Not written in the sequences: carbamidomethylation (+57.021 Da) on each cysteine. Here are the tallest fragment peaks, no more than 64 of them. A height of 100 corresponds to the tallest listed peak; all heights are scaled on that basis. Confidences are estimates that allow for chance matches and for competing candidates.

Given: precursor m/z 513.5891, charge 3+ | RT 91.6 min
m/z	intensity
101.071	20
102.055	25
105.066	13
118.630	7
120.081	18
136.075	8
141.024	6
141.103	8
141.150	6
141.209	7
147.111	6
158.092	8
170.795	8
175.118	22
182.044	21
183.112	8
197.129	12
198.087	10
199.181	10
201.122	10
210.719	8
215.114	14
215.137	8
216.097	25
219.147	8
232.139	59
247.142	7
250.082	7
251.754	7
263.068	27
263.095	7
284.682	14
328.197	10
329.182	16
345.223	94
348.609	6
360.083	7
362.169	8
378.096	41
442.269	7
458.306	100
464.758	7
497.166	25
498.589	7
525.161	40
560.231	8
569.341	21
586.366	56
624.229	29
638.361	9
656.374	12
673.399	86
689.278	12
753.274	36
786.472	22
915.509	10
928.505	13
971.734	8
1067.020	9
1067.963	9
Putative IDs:
- DM[Oxidation]DFVELSQLIGR, 99%
Modifications: oxidation on M2
Theoretical neutral mass: 1537.7446 Da
Bonds covered: 11 of 12
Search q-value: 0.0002
Peaks accounted for:
101.071	20	imm. Q
102.055	25	imm. E
105.066	13	n/a
118.630	7	n/a
120.081	18	imm. F
136.075	8	n/a
141.024	6	n/a
141.103	8	n/a
141.150	6	n/a
141.209	7	n/a
147.111	6	n/a
158.092	8	y1-NH3
170.795	8	n/a
175.118	22	y1
182.044	21	n/a
183.112	8	internal LS-H2O
197.129	12	n/a
198.087	10	internal SQ-H2O
199.181	10	n/a
201.122	10	internal LS
210.719	8	n/a
215.114	14	y2-NH3
215.137	8	n/a
216.097	25	internal SQ
219.147	8	internal FV-CO
232.139	59	y2
247.142	7	internal FV
250.082	7	n/a
251.754	7	n/a
263.068	27	b2
263.095	7	n/a
284.682	14	n/a
328.197	10	y3-NH3
329.182	16	internal LSQ
345.223	94	y3
348.609	6	n/a
360.083	7	b3-H2O
362.169	8	internal DFV
378.096	41	b3
442.269	7	n/a
458.306	100	y4
464.758	7	n/a
497.166	25	a4
498.589	7	n/a
525.161	40	b4
560.231	8	b5-CH4SO
569.341	21	y5-NH3
586.366	56	y5
624.229	29	b5
638.361	9	n/a
656.374	12	y6-NH3
673.399	86	y6
689.278	12	b6-CH4SO
753.274	36	b6
786.472	22	y7
915.509	10	y8
928.505	13	n/a
971.734	8	n/a
1067.020	9	n/a
1067.963	9	n/a

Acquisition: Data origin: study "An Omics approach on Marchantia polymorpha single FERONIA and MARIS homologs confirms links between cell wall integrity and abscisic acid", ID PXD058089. Organism of origin: Marchantia polymorpha. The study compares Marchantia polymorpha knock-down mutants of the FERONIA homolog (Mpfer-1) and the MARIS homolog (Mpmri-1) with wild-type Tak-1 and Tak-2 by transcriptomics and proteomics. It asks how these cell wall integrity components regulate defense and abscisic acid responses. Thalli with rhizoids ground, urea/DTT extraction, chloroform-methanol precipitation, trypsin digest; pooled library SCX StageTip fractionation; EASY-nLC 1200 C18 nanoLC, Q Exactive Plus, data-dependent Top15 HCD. The sample: run type: fraction series; material: thallus with rhizoids; pooled conditions: Tak-1, Tak-2, Mpfer-1, Mpmri-1; extract: strong cation exchange fractionation; fraction: SCX fraction 5. Proteins were subjected to digestion with trypsin. Spectra from Q Exactive Plus, fragmentation method HCD.